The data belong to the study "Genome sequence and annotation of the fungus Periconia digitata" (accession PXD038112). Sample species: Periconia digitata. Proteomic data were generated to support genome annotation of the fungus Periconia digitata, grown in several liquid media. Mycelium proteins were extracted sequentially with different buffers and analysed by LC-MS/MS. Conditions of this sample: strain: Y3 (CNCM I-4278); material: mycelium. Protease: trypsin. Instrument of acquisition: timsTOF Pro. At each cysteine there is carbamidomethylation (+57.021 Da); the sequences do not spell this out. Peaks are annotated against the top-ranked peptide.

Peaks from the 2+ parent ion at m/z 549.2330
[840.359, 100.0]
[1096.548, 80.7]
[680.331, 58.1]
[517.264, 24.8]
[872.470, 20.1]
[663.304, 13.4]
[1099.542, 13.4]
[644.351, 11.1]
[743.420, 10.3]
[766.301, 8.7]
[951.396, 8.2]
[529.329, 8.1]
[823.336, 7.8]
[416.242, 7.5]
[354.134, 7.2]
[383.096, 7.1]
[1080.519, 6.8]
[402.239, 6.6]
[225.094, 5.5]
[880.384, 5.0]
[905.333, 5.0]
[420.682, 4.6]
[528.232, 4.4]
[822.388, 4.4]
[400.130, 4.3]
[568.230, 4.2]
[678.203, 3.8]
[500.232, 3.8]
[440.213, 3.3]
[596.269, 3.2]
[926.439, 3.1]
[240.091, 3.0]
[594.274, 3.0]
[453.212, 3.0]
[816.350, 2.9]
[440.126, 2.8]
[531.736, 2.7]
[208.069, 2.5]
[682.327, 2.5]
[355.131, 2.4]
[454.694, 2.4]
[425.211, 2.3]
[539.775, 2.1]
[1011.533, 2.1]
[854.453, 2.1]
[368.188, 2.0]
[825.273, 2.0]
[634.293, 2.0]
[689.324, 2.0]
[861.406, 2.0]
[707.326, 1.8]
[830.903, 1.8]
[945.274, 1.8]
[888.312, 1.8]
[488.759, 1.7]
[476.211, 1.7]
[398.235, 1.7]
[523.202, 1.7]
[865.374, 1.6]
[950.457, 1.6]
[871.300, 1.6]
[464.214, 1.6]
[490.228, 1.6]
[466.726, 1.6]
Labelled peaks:
402.24	y(3)
517.26	y(4)
680.33	y(5)
840.36	y(6)
420.68	y(6) 2+
500.23	y(4)-NH3
663.30	y(5)-NH3
823.34	y(6)-NH3
951.40	y(7)-NH3
476.21	y(7)-NH3 2+
240.09	b(2)-H2O
400.13	b(3)-H2O
678.20	b(5)-H2O
905.33	b(7)-H2O
Candidate: EQCYDNLR (0.99)
Elemental formula: C44H68N14O17S | Calculated mass: 1096.4608 Da | Precursor error: -8.5 ppm | Share of listed intensity explained: 47% | Bonds covered: 4 of 7 | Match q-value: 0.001 | Organism: Periconia digitata | Residues whose order the peaks leave open: E1-Q2, N6-R8